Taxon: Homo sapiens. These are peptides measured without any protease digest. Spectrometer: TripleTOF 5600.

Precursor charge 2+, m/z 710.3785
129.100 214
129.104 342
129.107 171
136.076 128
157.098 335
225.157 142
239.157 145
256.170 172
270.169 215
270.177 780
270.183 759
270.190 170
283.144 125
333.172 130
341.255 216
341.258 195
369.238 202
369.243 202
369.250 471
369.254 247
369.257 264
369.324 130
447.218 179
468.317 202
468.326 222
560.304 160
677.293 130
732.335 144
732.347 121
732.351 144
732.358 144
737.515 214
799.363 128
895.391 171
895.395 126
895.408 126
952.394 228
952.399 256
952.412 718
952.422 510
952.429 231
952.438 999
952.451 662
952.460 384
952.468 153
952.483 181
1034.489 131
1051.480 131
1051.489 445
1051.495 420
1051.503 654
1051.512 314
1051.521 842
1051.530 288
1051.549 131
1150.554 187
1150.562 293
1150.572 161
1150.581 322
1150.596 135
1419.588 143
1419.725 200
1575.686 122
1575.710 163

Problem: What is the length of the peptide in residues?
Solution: Peptide length = 14 residues.

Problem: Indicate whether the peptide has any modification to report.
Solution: No modification to report.

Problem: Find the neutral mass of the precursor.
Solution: (m/z − 1.00728) × 2 = 1418.742 Da.

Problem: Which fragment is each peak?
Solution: {"a2+": 129.104, "Imm-Y": 136.076, "b2+": 157.098, "b3+": 270.183, "y3+": 333.172, "a4+": 341.255, "b4+": 369.250, "y4+": 447.218, "b5+": 468.317, "y5+": 560.304, "y7+": 732.351, "y8+": 895.408, "y9+": 952.438, "y10-NH3+": 1034.489, "y10+": 1051.503, "y11+": 1150.572}

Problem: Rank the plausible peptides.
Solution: {"GVLVVGYGDLNGKE": "high, 99%"}

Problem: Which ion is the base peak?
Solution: m/z 952.438 is labelled y9+, which refers to the last 9 residues (GYGDLNGKE), charge 1+.